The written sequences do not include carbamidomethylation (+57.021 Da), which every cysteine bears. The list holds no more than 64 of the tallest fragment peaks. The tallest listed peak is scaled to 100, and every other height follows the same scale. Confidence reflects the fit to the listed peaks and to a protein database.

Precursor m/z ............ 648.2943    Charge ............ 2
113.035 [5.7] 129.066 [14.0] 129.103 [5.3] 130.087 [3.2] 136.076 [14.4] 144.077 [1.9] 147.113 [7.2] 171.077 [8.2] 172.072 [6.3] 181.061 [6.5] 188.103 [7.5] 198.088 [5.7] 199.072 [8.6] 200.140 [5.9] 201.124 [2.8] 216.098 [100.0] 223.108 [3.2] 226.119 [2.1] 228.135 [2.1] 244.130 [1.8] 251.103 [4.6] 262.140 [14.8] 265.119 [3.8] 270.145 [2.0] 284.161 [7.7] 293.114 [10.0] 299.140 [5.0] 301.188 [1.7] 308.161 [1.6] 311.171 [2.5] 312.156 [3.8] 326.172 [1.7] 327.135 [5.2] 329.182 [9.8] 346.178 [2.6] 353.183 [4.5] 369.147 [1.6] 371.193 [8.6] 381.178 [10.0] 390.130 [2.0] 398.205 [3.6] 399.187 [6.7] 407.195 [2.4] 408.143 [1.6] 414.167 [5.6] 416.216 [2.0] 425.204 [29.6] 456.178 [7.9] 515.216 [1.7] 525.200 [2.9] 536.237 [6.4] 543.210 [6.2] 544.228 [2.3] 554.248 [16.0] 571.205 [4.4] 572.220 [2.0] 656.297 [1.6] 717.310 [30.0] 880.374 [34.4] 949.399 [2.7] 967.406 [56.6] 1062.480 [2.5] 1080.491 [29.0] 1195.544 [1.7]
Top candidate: TNLSYYEYDK
Conf.: 0.99
PTMs: none; Elemental formula: C59H82N12O21; Precursor error: +1.8 ppm; Bonds covered: 8 of 9; Protein: Cytoplasmic tyrosine-protein kinase BMX (BMX, P51813); Position in protein: 36-45; Taxon: Homo sapiens; Measured neutral mass: 1294.574 Da; Order taken from the database: T1-N2
Fragment matches:
y1-H2O	129.103
y1-NH3	130.087
Imm-Y	136.076
y1	147.113
a2	188.103
b2-H2O	198.088
b2-NH3	199.072
internal NL-CO	200.140
internal LS	201.124
b2	216.098
internal SY-CO	223.108
internal NL	228.135
y2-H2O	244.130
internal SY	251.103
y2	262.140
internal YE-CO	265.119
internal YE	293.114
internal YY-CO	299.140
a3	301.188
b3-H2O	311.171
b3-NH3	312.156
internal YY	327.135
b3	329.182
internal EYD-H2O	390.130
b4-H2O	398.205
b4-NH3	399.187
y3-H2O	407.195
internal EYD	408.143
internal SYY	414.167
b4	416.216
y3	425.204
internal YYE	456.178
y4-H2O	536.237
internal SYYE	543.210
y4	554.248
internal YEYD	571.205
y5	717.310
y6	880.374
y7-H2O	949.399
y7	967.406
y8-H2O	1062.480
y8	1080.491

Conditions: Organism of origin: Homo sapiens. Proteolysis: trypsin. Fragmentation type: HCD.